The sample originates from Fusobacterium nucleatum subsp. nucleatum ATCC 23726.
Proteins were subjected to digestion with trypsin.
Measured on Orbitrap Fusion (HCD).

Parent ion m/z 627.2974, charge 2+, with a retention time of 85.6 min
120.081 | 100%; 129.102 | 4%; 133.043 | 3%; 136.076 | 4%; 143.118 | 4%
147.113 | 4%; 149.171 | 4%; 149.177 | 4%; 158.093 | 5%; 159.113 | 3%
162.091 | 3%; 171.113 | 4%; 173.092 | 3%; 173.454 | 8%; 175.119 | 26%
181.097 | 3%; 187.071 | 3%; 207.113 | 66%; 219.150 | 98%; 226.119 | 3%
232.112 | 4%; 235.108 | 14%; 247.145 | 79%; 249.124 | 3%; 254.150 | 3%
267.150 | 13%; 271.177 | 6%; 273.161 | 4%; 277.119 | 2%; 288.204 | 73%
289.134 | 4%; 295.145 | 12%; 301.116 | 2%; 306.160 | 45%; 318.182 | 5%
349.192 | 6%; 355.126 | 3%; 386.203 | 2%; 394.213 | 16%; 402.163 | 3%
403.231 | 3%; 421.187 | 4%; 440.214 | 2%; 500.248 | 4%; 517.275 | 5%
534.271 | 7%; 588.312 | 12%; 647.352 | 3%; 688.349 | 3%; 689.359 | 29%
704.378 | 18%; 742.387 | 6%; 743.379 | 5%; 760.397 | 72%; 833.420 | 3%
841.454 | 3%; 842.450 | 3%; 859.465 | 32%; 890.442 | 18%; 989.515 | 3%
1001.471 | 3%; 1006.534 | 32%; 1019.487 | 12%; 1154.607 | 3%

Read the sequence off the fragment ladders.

With m/z 627.2974 and charge 2+, the precursor has a neutral mass of 1252.580 Da.

y series, read from the C-terminus, starting from water plus a proton (19.018):
y1 175.119: +156.101 = R
y2 306.160: +131.041 = M
y3 421.187: +115.027 = D
y4 534.271: +113.084 = L/I
y5 647.352: +113.081 = L/I
y6 704.378: +57.026 = G
y ion 890.442: +186.064 = maybe W, or A + D, or E + G; order not shown
y ion 1019.487: +129.045 = E
The last y ion falls 234.10 short of MH+, which corresponds to maybe A + Y, or F + S, or H + P; order not shown

Partial sequence: [gap 234.10]E[gap 186.064]GLLDMR. L stands for leucine or isoleucine, which have the same mass.

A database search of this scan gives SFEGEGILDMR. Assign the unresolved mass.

234.10: SF, 234.100 by calculation
186.064: GE, 186.064 by calculation
Its calculated mass is 1252.576 Da, and the precursor gives 1252.580.

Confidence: secure
Peak labels: 120.08 F immonium; 158.09 y1-NH3; 175.12 y1; 207.11 a2; 235.11 b2; 289.13 y2-NH3; 306.16 y2; 421.19 y3; 534.27 y4; 647.35 y5; 704.38 y6; 890.44 y8; 1001.47 y9-H2O; 1019.49 y9
Likely co-fragmented peptide: VFFVATANDLR, 2+, precursor 626.84. Ions: 247.15 b2; 288.20 y2; 394.21 b3; 403.23 y3; 517.28 y4; 588.31 y5; 689.36 y6; 760.40 y7; 859.47 y8; 1006.53 y9